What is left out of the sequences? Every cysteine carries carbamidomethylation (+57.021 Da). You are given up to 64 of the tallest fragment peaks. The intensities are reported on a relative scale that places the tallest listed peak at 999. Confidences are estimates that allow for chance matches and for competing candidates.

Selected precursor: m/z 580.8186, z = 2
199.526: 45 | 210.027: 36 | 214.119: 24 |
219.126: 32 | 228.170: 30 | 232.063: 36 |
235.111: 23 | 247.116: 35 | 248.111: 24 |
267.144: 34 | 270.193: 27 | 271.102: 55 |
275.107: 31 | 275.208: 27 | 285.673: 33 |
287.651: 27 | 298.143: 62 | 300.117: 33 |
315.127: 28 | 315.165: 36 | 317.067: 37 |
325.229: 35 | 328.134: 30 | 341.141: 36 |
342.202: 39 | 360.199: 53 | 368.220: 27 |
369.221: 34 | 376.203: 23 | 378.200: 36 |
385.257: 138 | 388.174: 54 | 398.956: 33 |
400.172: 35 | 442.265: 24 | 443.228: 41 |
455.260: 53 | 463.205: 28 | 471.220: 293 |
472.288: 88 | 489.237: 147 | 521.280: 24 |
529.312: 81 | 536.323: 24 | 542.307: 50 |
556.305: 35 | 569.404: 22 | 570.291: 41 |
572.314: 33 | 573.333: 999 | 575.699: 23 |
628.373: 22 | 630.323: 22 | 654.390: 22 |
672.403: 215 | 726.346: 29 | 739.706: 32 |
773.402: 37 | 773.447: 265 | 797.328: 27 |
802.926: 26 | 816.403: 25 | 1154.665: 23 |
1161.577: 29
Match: (-17.03)-QYLTVTSPLR
Probability correct: 0.99
Modifications: cyclisation to pyroglutamate on the N-terminus; Molecular formula: C53H85N13O16; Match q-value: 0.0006; Source protein: Exoribonuclease II, mitochondrial (DSS1, P39112); Protein positions: 828-837; Species: Saccharomyces cerevisiae; Neutral mass: 1159.623 Da; Order taken from the database: Q1-Y2, P8-R10
Explained peaks: 385.257 = y_3 | 472.288 = y_4 | 573.333 = y_5 | 672.403 = y_6 | 773.447 = y_7 | 275.107 = b_2 | 489.237 = b_4 | 270.193 = y_2-H2O | 455.260 = y_4-NH3 | 556.305 = y_5-NH3 | 654.390 = y_6-H2O | 471.220 = b_4-H2O | 570.291 = b_5-H2O | 360.199 = a_3 | 572.314 = prec-NH3++ | 378.200 = internal YLT

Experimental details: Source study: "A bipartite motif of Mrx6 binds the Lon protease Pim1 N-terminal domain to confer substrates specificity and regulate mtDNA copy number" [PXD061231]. Material from Saccharomyces cerevisiae was analysed. Isolated mitochondria solubilised in urea/thiourea, reduced, alkylated, trypsin digested (or on-bead digestion after immunoprecipitation), C18 stage-tip desalting; nano-LC C18 90 min gradient on Impact II Q-TOF, data-dependent top-18 MS/MS. Conditions of this sample: material: mitochondria. The peptides result from digestion with trypsin. Data were collected on impact II. Charge deconvolution was applied to those fragments whose charge was readable.